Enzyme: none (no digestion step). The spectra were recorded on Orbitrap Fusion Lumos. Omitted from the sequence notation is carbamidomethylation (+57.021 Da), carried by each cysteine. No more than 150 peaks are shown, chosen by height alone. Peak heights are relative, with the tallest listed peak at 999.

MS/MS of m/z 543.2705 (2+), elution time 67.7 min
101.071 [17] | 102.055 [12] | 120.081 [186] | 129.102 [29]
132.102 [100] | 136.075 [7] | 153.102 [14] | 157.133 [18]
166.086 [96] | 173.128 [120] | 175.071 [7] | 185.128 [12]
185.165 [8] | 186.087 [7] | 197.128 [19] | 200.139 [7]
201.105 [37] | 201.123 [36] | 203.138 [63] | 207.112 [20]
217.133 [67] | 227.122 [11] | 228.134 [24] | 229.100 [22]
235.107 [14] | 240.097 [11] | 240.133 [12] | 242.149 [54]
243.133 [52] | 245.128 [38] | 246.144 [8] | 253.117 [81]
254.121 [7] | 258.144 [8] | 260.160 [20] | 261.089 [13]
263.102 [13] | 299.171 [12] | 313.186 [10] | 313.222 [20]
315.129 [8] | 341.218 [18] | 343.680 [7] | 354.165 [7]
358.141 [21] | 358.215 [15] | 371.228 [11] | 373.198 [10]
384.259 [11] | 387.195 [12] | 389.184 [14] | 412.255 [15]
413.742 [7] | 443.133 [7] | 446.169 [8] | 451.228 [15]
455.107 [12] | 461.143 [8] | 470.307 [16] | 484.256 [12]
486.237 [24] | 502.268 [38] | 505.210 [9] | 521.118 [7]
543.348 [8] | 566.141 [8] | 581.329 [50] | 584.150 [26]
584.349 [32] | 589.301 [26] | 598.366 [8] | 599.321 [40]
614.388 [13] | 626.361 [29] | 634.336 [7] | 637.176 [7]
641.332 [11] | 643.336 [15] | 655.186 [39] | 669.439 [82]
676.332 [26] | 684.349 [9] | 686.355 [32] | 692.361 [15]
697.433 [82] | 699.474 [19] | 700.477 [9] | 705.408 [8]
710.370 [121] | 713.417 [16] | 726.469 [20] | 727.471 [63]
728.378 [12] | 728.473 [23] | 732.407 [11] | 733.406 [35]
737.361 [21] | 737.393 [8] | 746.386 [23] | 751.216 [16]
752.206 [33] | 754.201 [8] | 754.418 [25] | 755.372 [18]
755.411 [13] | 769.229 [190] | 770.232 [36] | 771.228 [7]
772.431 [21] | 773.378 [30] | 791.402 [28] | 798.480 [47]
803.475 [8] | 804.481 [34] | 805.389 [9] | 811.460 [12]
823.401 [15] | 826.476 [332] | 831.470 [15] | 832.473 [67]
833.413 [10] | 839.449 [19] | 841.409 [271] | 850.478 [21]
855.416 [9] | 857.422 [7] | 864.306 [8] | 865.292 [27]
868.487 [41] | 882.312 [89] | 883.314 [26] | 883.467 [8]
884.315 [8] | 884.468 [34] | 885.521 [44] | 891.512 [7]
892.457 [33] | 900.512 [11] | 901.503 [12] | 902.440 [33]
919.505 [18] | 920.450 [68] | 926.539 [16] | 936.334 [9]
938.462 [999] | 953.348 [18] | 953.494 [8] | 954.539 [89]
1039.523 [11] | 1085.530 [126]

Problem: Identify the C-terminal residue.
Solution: F, that is, phenylalanine.

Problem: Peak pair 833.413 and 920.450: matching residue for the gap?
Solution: The step is 87.037; serine (S) has residue mass 87.032 and matches it.

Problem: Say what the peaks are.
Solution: y1 +F = 166.086 | y2 +S = 253.117 | y5 +KLS = 581.329 | y6 +E = 710.370 | y7 +M = 841.409 | y8 +P = 938.462 | b2 +FP = 245.128 | b4 +ME = 505.210 | b6 +KL = 746.386 | b7 +S = 833.413 | b8 +S = 920.450 | y2-H2O = 235.107 | y6-H2O = 692.361 | y7-H2O = 823.401 | b6-H2O = 728.378 | b8-H2O = 902.440 | a2 = 217.133 | a8 = 892.457 | precursor = 1085.530 | int LS-CO = 173.128 | int SS = 175.071 | int PM-CO = 201.105 | int LS = 201.123 | int PM = 229.100 | int EK-H2O = 240.133 | int EK = 258.144 | int ME = 261.089 | int PME = 358.141 | int EKL = 371.228 | int MEK = 389.184 | int PMEK = 486.237 | int MEKL = 502.268 | int PMEKL = 599.321 | int PMEKLS = 686.355 | E immonium = 102.055 | F immonium = 120.081 | y2 isotope = 254.121

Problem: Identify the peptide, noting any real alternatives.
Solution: FPMEKLSSF
Assignment confidence: 99%

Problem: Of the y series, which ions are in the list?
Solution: y1, y2, y5, y6, y7 and y8.

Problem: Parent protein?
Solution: E3 ubiquitin-protein ligase HECTD1 (HECTD1, Q9ULT8, Homo sapiens), residues 2473 to 2481.

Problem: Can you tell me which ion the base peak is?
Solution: What appears at m/z 938.462 is y8, namely the last 8 residues (PMEKLSSF), charge 1+.